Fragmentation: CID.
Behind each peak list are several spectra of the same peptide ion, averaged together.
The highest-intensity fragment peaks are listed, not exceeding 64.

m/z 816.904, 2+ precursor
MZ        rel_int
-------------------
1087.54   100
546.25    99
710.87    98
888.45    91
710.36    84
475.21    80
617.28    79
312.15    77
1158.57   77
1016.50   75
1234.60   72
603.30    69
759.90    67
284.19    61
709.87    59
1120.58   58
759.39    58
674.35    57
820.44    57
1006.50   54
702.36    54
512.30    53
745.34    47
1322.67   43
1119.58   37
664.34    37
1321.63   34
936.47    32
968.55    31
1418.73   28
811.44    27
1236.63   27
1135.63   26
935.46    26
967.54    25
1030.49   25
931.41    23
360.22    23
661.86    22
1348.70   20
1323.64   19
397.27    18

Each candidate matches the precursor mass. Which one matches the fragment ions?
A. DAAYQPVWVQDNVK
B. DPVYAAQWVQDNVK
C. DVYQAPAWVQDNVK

Choice B (DPVYAAQWVQDNVK). b and y ion matches: 9 for A, 16 for B and 11 for C.

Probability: 99%
Marked peaks:
312.15 → b3
360.22 → y3
475.21 → b4
546.25 → b5
603.30 → y5
617.28 → b6
702.36 → y6
710.87 → y12 2+
745.34 → b7
759.39 → y13 2+
759.90 → y13 2+ 13C
888.45 → y7
931.41 → b8
1016.50 → y8
1030.49 → b9
1087.54 → y9
1321.63 → y11